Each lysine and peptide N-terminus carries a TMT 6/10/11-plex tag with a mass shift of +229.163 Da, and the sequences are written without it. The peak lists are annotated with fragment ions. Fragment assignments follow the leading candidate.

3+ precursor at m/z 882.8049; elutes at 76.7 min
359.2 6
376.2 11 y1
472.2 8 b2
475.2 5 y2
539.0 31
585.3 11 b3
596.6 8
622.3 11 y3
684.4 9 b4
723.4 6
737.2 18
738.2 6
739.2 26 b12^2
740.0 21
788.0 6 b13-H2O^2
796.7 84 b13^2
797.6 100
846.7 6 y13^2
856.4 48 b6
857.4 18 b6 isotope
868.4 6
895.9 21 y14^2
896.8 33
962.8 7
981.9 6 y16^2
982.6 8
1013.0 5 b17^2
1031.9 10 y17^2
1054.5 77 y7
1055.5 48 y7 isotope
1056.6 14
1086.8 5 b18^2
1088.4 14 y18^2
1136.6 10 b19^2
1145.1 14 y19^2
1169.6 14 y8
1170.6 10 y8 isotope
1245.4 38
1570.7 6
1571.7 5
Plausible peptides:
1. EILVGDVGQTVDDPYATFVK with a sodium ion in place of a proton (+21.982 Da) (unlocalised) [0.90]
Source protein: Cofilin-1 (CFL1, P23528); Location: 54-73; Taxon: Homo sapiens

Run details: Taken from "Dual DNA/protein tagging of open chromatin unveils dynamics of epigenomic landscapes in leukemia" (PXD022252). organism=Homo sapiens. Sample conditions: material: nuclear lysate; extract: streptavidin enrichment of biotin-tagged chromatin proteins. Proteins were subjected to digestion with trypsin. The mass spectrometer used was LTQ Orbitrap, with CID as the fragmentation method. Expect fragment mass errors of up to 0.5 m/z.